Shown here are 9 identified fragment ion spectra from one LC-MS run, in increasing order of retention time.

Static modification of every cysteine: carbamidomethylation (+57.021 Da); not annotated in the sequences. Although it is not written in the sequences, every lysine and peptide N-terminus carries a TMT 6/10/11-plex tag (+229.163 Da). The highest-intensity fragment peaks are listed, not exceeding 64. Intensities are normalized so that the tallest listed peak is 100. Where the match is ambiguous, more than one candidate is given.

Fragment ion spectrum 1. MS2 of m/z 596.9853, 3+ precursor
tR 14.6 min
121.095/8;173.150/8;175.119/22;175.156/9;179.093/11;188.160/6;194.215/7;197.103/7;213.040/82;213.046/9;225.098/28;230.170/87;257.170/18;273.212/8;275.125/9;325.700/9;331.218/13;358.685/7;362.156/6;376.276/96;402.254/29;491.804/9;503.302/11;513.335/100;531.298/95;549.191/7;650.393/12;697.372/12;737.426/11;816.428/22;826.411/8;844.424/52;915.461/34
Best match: TAEPSEAHSHHK, probability 99%
Modifications: only the fixed ones; Elemental formula: C71[13C]8H123N21[15N]2O24; Residues the ladder does not order: P4-E6
Fragment ions:
513.335 → y2
376.276 → y1
531.298 → b3
230.170 → tag ion
844.424 → b6
915.461 → b7
402.254 → b2
225.098 → HS internal
816.428 → a6
257.170 → y2 2+
331.218 → b1
650.393 → y3
697.372 → b5-H2O
503.302 → a3
737.426 → y4
275.125 → HH internal
325.700 → y3 2+
826.411 → b6-H2O
197.103 → HS-CO internal
362.156 → HSH internal

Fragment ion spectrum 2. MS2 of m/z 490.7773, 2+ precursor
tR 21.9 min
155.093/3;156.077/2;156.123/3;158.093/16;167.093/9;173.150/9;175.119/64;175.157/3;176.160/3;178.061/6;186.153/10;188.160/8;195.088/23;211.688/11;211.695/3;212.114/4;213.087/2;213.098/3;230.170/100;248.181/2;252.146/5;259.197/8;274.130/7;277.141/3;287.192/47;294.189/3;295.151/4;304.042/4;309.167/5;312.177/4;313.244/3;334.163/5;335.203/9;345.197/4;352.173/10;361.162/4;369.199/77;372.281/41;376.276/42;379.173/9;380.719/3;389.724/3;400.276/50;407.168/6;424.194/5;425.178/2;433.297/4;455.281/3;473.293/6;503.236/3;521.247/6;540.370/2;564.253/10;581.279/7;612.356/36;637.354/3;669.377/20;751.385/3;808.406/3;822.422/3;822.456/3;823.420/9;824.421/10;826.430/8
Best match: GIPDGHR, probability 99%
Modifications: only the fixed ones; Elemental formula: C39[13C]4H70N13[15N]O12; Residues the ladder does not order: P3-D4
Fragment ions:
230.170 → tag ion
369.199 → y3
175.119 → y1
400.276 → b2
287.192 → b1
372.281 → a2
612.356 → b4
195.088 → GH internal
669.377 → b5
158.093 → y1-NH3
564.253 → y5-NH3
352.173 → y3-NH3
167.093 → GH-CO internal
259.197 → a1
581.279 → y5
407.168 → PDGH internal
312.177 → y2
295.151 → y2-NH3
213.087 → PD internal

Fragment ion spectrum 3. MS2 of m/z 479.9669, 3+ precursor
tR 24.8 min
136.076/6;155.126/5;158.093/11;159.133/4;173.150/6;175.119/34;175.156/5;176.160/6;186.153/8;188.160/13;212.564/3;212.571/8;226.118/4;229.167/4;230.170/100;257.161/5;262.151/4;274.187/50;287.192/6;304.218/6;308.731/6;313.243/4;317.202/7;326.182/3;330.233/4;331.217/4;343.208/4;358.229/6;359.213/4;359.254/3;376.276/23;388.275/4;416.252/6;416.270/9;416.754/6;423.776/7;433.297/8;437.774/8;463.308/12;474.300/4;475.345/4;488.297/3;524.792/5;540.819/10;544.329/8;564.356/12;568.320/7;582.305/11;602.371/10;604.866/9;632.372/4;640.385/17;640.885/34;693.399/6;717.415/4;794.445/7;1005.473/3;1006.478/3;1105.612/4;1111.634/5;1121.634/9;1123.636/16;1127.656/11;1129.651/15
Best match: GKTETSK, probability 90%
Modifications: only the fixed ones; Elemental formula: C54[13C]12H115N12[15N]3O19; Residues the ladder does not order: none
Fragment ions:
230.170 → tag ion
376.276 → y1
564.356 → y3
463.308 → y2
437.774 → b4 2+
794.445 → y5
693.399 → y4
287.192 → b1
488.297 → b5 2+

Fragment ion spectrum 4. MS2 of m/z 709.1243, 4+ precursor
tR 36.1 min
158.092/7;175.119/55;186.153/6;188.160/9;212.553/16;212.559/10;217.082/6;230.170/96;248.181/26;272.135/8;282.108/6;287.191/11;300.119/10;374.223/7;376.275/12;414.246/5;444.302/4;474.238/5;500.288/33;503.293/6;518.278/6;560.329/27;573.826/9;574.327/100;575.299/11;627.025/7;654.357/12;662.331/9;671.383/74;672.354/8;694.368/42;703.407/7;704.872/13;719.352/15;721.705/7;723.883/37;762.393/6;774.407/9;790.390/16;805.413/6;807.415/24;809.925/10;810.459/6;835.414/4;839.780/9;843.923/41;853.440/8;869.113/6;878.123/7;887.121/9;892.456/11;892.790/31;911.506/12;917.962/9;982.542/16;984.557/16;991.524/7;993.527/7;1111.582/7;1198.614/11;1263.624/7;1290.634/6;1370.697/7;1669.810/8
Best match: GSSGGSGAKPSDTASEATRPATLNR, probability 99%
Modifications: only the fixed ones; Elemental formula: C110[13C]8H199N35[15N]2O43; Residues the ladder does not order: S3-G4, P10-D12, A17-T18, T22-N24
Fragment ions:
574.327 → y5
230.170 → tag ion
671.383 → y6
175.119 → y1
694.368 → y13 2+
843.923 → y16 2+
723.883 → b12 2+
500.288 → y9 2+
982.542 → y9-NH3
790.390 → b8
719.352 → b7
704.872 → precursor-NH3 4+
911.506 → y8-NH3
654.357 → y6-NH3
575.299 → b5
1198.614 → y11-NH3
287.191 → b1
809.925 → b14 2+
300.119 → PSD internal
662.331 → b6
887.121 → b24 3+
917.962 → b16 2+
774.407 → b13 2+
1669.810 → y16-NH3
853.440 → b15 2+
272.135 → y2-NH3
1370.697 → y13-NH3
721.705 → b19 3+
374.223 → b2
158.092 → y1-NH3
1111.582 → y10-NH3
518.278 → b4
810.459 → y7-NH3
282.108 → PSD-H2O internal
503.293 → y4
762.393 → a8
217.082 → DT internal
414.246 → y7 2+
835.414 → y16-NH3 2+

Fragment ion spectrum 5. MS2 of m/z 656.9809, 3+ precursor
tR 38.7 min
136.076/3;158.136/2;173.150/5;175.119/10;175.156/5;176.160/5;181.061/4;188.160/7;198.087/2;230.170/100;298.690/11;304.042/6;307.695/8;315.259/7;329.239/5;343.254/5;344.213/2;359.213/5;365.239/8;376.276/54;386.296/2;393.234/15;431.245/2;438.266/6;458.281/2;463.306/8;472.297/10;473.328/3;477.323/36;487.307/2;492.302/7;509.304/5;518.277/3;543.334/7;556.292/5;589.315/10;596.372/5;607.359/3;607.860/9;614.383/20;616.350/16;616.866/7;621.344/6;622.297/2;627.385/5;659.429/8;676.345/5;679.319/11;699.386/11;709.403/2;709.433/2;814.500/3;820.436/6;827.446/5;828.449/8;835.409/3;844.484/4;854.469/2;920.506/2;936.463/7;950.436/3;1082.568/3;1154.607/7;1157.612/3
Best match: NSSASNTQDGVGSLCSR, probability 90%
Modifications: only the fixed ones; Elemental formula: C73[13C]4H130N25[15N]O32S; Residues the ladder does not order: N6-Q8, G10-V11, S13-S16
Fragment ions:
230.170 → tag ion
679.319 → y6
589.315 → b4
175.119 → y1
676.345 → b5
835.409 → y8
950.436 → y9
518.277 → b3
622.297 → y5
431.245 → b2
344.213 → b1

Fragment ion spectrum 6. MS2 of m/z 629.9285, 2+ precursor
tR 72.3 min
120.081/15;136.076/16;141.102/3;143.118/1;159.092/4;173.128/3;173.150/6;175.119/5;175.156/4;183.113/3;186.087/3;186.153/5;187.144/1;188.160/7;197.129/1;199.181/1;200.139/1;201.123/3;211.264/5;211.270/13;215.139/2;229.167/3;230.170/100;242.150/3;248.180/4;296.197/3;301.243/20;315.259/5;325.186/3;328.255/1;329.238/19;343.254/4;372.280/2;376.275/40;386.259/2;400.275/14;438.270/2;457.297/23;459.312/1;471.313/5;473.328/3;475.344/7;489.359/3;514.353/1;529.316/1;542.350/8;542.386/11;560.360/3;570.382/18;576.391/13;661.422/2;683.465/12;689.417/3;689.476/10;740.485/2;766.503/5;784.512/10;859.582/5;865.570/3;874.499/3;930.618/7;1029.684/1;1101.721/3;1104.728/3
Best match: VAGILTVK, probability 99%
Modifications: only the fixed ones; Elemental formula: C53[13C]8H109N11[15N]2O14; Residues the ladder does not order: none
Fragment ions:
230.170 → tag ion
376.275 → y1
457.297 → b3
301.243 → a1
329.238 → b1
570.382 → b4
400.275 → b2
576.391 → y3
683.465 → b5
542.386 → a4
784.512 → b6
689.476 → y4
475.344 → y2
930.618 → y7
766.503 → b6-H2O
859.582 → y6
865.570 → b7-H2O
242.150 → AGI internal
173.128 → TV-CO internal
183.113 → TV-H2O internal
201.123 → TV internal
372.280 → a2
215.139 → LT internal
197.129 → LT-H2O internal
187.144 → LT-CO internal

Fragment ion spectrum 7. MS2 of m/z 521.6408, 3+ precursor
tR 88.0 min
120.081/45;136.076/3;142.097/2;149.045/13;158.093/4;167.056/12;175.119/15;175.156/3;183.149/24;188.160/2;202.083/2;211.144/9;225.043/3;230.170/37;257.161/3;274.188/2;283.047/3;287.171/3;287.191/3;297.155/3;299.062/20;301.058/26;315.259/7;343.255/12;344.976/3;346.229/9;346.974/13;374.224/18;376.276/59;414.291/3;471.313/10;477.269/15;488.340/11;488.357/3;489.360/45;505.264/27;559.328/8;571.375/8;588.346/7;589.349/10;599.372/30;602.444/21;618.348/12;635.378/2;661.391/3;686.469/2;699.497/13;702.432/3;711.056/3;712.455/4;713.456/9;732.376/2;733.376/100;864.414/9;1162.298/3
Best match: GSMIDMPLLK, probability 99%
Modifications: only the fixed ones; Elemental formula: C64[13C]8H125N13[15N]2O18S2; Residues the ladder does not order: none
Fragment ions:
733.376 → b5
376.276 → y1
489.360 → y2
230.170 → tag ion
505.264 → b3
183.149 → PL-CO internal
602.444 → y3
374.224 → b2
477.269 → a3
699.497 → y4
618.348 → b4
211.144 → PL internal
864.414 → b6
346.229 → a2
287.191 → b1

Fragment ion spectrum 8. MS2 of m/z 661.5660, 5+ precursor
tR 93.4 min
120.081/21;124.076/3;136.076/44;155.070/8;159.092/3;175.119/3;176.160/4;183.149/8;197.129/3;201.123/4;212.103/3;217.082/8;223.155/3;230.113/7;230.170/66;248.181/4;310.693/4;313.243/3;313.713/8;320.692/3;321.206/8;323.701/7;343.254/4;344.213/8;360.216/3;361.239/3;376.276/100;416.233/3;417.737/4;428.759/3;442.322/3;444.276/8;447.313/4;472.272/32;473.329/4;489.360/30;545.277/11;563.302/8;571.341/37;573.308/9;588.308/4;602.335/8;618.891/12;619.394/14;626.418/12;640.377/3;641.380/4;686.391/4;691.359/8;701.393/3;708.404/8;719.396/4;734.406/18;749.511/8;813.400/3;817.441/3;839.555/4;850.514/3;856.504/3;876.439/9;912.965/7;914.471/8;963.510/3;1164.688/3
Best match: NQVYTQLSEVDQVKEDLTEHIK, probability 90%
Modifications: only the fixed ones; Elemental formula: C137[13C]12H242N33[15N]3O47; Residues the ladder does not order: T5-Q6, L7-L17, T18-E19
Fragment ions:
376.276 → y1
230.170 → tag ion
136.076 → Imm-Y
571.341 → b3
472.272 → b2
489.360 → y2
734.406 → b4
626.418 → y3
602.335 → KED internal
344.213 → b1
217.082 → SE internal
444.276 → a2
313.713 → y3 2+
230.113 → TQ internal
201.123 → LS internal
817.441 → b5-H2O
212.103 → TQ-H2O internal
856.504 → y5
428.759 → y5 2+
963.510 → b6

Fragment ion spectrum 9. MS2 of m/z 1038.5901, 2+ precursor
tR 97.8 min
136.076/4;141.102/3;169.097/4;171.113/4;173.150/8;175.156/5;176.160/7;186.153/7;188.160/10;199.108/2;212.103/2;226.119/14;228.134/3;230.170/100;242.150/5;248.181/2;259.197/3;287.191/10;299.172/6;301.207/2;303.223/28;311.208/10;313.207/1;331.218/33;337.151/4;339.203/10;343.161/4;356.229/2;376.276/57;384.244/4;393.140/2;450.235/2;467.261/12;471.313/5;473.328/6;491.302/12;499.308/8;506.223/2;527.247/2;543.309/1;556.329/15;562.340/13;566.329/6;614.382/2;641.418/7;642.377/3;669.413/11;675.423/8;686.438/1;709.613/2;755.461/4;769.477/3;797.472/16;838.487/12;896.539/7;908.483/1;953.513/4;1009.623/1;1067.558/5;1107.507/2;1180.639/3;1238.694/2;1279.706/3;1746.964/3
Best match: TPAGLQVLNDYLADK, probability 99%
Modifications: only the fixed ones; Elemental formula: C88[13C]8H156N20[15N]2O28; Residues the ladder does not order: P2-A3
Fragment ions:
230.170 → tag ion
376.276 → y1
331.218 → b1
303.223 → a1
797.472 → b6
556.329 → b4
226.119 → PAG internal
562.340 → y3
467.261 → PAGLQ internal
838.487 → y5
491.302 → y2
669.413 → b5
339.203 → PAGL internal
499.308 → b3
675.423 → y4
896.539 → b7
641.418 → a5
299.172 → GLQ internal
566.329 → PAGLQV internal
471.313 → a3
1067.558 → y7
242.150 → LQ internal
171.113 → GL internal
136.076 → Imm-Y
343.161 → LND internal
953.513 → y6
169.097 → PA internal
141.102 → PA-CO internal
228.134 → QV internal
1180.639 → y8
1279.706 → y9
769.477 → a6
1238.694 → b10
393.140 → NDY internal
506.223 → LNDY internal
1009.623 → b8

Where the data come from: Species: Mus musculus. Recorded for this sample: material: liver. Digestion enzyme: trypsin. MS/MS acquired on Q Exactive HF.